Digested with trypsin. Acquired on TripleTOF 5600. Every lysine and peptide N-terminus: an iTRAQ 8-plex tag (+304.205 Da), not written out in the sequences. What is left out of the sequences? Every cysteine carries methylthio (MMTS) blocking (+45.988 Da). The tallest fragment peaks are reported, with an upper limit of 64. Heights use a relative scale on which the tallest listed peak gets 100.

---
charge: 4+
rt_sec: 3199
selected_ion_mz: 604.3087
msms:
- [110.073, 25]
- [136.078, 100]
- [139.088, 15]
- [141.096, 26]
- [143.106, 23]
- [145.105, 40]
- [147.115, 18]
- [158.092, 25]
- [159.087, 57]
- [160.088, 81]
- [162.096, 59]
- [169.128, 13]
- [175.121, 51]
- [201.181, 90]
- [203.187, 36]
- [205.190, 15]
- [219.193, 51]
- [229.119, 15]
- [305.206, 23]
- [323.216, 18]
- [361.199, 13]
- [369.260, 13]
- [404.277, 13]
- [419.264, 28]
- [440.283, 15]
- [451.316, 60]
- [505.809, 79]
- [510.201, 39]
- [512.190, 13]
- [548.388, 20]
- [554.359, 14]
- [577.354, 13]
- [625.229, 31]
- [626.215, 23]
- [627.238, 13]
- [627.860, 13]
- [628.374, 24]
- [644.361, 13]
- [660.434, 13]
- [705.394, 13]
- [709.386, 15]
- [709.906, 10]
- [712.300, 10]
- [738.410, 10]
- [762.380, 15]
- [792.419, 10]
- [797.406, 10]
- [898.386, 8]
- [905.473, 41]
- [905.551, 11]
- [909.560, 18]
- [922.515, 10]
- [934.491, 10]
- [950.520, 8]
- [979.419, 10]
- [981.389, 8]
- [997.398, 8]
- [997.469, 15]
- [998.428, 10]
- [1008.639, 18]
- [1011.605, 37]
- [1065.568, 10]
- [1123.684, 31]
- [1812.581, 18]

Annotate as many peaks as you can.
136.078 → immonium Y
158.092 → y1-17
175.121 → y1
361.199 → y2
369.260 → b1^2+
505.809 → b4^2+
510.201 → y3
625.229 → y4
627.860 → b6^2+
979.419 → y8-18
1123.684 → b5

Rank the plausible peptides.
KGTDIMYTGTLDCWR
Confidence in the match: 0.99

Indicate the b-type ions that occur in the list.
b1, b4, b5 and b6.